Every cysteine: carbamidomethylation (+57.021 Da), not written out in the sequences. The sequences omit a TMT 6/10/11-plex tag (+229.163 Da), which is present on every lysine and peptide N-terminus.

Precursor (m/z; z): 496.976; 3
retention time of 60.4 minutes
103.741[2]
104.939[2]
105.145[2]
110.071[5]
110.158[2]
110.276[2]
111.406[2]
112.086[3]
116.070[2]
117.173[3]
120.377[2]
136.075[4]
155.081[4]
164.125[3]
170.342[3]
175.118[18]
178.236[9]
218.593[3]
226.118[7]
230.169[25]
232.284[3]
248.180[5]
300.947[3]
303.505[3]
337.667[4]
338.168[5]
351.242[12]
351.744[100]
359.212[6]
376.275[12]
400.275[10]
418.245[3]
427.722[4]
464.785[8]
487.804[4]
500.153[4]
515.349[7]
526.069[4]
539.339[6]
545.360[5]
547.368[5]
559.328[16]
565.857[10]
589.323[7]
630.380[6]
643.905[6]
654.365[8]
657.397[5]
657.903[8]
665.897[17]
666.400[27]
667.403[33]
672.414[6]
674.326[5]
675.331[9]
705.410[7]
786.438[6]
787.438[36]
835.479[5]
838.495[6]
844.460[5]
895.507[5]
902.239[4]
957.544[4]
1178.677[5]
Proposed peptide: ESILDGLKR - 50% or ESLIDGIKR - 50%
Measured neutral mass: 1487.906 Da
Peak annotations for the leading candidate: {"imm R-NH3": 112.086, "y1": 175.118, "tag ion": 230.169, "y4 2+": 351.744, "b1": 359.212, "a2": 418.245, "y2-NH3": 515.349, "b3": 559.328, "y8 2+": 565.857, "b8 2+": 657.903, "b4": 672.414, "b5": 787.438, "b6": 844.460, "b7": 957.544}

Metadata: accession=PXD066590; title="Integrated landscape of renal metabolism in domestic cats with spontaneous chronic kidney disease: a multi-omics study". The biological source of the sample is Felis catus. Recorded for this sample: material: kidney medulla. The sample was digested using trypsin. The experiment used Orbitrap Fusion Lumos as its mass spectrometer.